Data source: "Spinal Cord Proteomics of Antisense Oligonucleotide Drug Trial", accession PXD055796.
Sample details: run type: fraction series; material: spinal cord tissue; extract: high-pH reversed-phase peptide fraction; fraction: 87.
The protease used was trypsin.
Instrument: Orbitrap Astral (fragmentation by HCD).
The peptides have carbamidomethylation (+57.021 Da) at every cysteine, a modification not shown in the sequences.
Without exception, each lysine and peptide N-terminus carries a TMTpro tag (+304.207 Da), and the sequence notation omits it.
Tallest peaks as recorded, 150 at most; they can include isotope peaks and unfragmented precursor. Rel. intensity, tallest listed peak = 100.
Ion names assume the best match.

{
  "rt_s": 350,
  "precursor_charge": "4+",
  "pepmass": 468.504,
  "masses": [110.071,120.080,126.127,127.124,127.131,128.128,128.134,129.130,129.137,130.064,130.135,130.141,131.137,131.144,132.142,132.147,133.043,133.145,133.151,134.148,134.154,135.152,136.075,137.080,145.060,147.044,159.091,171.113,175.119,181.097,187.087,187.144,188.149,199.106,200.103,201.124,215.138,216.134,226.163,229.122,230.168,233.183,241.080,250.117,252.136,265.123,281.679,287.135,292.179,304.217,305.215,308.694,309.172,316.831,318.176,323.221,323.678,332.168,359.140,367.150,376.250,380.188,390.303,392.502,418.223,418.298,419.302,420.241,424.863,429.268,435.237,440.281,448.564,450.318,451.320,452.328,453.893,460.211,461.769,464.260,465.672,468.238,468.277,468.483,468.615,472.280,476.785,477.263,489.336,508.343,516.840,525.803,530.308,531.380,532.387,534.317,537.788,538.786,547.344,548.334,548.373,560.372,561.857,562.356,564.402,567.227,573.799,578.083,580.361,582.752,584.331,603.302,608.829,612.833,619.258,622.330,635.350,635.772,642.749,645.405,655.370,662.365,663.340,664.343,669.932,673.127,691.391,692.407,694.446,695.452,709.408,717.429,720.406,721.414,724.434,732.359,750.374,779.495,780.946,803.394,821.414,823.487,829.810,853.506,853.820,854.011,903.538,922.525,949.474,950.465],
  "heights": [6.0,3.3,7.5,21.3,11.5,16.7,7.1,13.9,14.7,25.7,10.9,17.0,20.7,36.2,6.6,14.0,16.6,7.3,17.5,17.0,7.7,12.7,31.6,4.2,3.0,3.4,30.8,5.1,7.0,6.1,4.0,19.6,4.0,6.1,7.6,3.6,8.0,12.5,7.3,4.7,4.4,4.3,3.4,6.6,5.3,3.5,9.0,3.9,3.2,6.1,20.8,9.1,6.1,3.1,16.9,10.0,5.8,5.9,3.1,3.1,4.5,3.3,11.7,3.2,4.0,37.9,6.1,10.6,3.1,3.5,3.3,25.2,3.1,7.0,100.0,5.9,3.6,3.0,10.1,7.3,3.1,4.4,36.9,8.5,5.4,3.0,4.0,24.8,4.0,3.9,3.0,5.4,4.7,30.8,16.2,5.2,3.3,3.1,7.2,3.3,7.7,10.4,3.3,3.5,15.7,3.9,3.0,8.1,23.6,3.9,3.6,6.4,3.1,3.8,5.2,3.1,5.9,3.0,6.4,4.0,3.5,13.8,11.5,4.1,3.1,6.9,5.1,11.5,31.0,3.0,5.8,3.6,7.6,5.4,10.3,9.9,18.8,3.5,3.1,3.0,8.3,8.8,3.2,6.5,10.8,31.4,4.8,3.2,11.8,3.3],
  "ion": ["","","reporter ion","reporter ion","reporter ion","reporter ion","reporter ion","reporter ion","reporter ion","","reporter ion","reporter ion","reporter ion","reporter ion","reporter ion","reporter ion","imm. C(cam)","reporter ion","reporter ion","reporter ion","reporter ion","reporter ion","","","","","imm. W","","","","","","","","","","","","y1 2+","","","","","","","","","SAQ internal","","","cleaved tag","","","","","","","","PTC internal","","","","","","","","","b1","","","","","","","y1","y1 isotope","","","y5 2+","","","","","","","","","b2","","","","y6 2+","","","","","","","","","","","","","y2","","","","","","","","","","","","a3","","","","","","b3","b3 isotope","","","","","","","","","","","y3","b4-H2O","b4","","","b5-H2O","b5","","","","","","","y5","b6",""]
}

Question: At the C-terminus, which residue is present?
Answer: Lysine, K.

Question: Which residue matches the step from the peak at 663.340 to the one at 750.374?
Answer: Observed difference: 87.034. Matching residue: serine (S). Residue mass: 87.032.

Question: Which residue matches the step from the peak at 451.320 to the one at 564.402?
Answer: The peaks are 113.082 apart, matching leucine or isoleucine (L/I) with residue mass 113.084.

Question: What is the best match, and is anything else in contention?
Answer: DGWSAQPTCIK (near certain)

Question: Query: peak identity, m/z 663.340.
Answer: You are looking at b3 at m/z 663.340, which corresponds to the first 3 residues (DGW), charge 1+.

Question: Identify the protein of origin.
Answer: Complement factor H (CFH, P08603), residues 497 to 507.

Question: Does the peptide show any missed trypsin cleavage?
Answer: None.

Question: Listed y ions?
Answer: y1, y2, y3, y5 and y6.